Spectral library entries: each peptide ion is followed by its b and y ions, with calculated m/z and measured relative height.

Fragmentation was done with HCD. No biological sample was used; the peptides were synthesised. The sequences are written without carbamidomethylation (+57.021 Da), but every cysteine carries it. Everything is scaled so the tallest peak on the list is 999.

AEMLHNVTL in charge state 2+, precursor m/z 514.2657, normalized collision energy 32
- [132.102, 939] = y1
- [201.087, 867] = b2
- [233.150, 867] = y2
- [332.127, 169] = b3
- [348.660, 96] = b6^2
- [398.195, 48] = b7^2
- [445.212, 24] = b4
- [448.718, 48] = b8^2
- [582.270, 349] = b5
- [583.320, 156] = y5
- [696.313, 999] = b6
- [795.382, 734] = b7
- [827.444, 156] = y7
- [956.487, 24] = y8

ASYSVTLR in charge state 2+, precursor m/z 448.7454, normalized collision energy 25
- [159.076, 190] = b2
- [175.119, 40] = y1
- [288.203, 40] = y2
- [322.140, 20] = b3
- [369.711, 240] = y6^2
- [389.251, 280] = y3
- [409.172, 30] = b4
- [413.227, 20] = y7^2
- [488.319, 360] = y4
- [575.351, 999] = y5
- [738.414, 609] = y6
- [825.446, 130] = y7

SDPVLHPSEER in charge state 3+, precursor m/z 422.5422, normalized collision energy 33
- [175.119, 120] = y1
- [203.066, 210] = b2
- [304.162, 190] = y2
- [309.148, 330] = y5^2
- [377.678, 230] = y6^2
- [433.204, 60] = y3
- [434.220, 70] = y7^2
- [483.754, 90] = y8^2
- [520.236, 210] = y4
- [532.280, 120] = y9^2
- [617.289, 999] = y5
- [754.348, 190] = y6
- [867.432, 130] = y7
- [966.500, 20] = y8

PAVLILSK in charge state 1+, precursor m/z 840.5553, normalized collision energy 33
- [147.113, 40] = y1
- [169.097, 180] = b2
- [234.145, 70] = y2
- [268.166, 629] = b3
- [347.229, 130] = y3
- [381.250, 999] = b4
- [460.313, 140] = y4
- [494.334, 609] = b5
- [573.397, 100] = y5
- [607.418, 130] = b6
- [672.465, 50] = y6
- [694.450, 40] = b7

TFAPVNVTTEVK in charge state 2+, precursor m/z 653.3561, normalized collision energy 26
- [147.113, 40] = y1
- [246.181, 60] = y2
- [249.123, 889] = b2
- [320.160, 370] = b3
- [417.213, 20] = b4
- [476.271, 30] = y4
- [493.779, 999] = y9^2
- [529.298, 719] = y10^2
- [577.319, 90] = y5
- [676.388, 40] = y6
- [790.430, 160] = y7
- [889.499, 70] = y8
- [986.552, 819] = y9
- [1057.589, 390] = y10

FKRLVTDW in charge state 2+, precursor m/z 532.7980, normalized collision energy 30
- [205.097, 909] = y1
- [276.171, 70] = b2
- [320.124, 480] = y2
- [322.716, 50] = b5^2
- [373.240, 70] = b6^2
- [421.172, 90] = y3
- [430.753, 999] = b7^2
- [432.272, 80] = b3
- [459.264, 60] = y7^2
- [545.356, 60] = b4
- [633.324, 30] = y5
- [644.424, 370] = b5
- [745.472, 160] = b6
- [789.425, 190] = y6
- [860.499, 779] = b7
- [917.520, 60] = y7

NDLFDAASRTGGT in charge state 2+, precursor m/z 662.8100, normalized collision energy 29
- [120.066, 20] = y1
- [177.087, 20] = y2
- [230.077, 849] = b2
- [335.156, 30] = y4
- [343.161, 999] = b3
- [490.230, 50] = b4
- [491.257, 90] = y5
- [491.733, 10] = y10^2
- [548.275, 20] = y11^2
- [578.289, 320] = y6
- [605.257, 30] = b5
- [649.326, 400] = y7
- [676.294, 20] = b6
- [720.363, 470] = y8
- [835.390, 829] = y9
- [982.459, 789] = y10
- [990.464, 50] = b9
- [1091.512, 20] = b10
- [1095.543, 150] = y11
- [1148.533, 10] = b11
- [1210.570, 10] = y12

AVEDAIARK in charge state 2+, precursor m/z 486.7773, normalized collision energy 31
- [147.113, 40] = y1
- [171.113, 420] = b2
- [279.690, 20] = y5^2
- [300.155, 40] = b3
- [303.214, 20] = y2
- [337.203, 20] = y6^2
- [374.251, 150] = y3
- [401.725, 190] = y7^2
- [415.182, 30] = b4
- [451.259, 100] = y8^2
- [487.335, 80] = y4
- [558.372, 270] = y5
- [673.399, 500] = y6
- [802.442, 999] = y7